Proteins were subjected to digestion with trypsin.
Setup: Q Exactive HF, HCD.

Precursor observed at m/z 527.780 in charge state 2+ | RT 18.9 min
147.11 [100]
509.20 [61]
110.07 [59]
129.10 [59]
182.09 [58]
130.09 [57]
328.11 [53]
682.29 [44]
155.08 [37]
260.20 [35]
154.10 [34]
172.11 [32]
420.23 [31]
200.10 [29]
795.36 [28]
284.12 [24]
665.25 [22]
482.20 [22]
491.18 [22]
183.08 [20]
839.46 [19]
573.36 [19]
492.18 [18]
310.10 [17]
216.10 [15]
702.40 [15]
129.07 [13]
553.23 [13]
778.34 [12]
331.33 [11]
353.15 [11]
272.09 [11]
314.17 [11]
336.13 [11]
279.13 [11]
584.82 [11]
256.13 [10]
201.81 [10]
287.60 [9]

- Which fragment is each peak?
  * 147.11 = y1+
* 260.20 = y2+
* 573.36 = y5+
* 702.40 = y6+
* 839.46 = y7+
* 420.23 = y7++
* 216.10 = b2+
* 353.15 = b3+
* 482.20 = b4+
* 553.23 = b5+
* 682.29 = b6+
* 795.36 = b7+
* 129.10 = y1-H2O+
* 130.09 = y1-NH3+
* 336.13 = b3-NH3+
* 665.25 = b6-NH3+
* 778.34 = b7-NH3+
* 314.17 = internal AEL
* 110.07 = Imm-H

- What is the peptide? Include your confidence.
  #1 TNHEAELIK | almost certain, 99%

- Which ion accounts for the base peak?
  m/z 147.11 is due to y1+, that is, the last residue (K), charge 1+.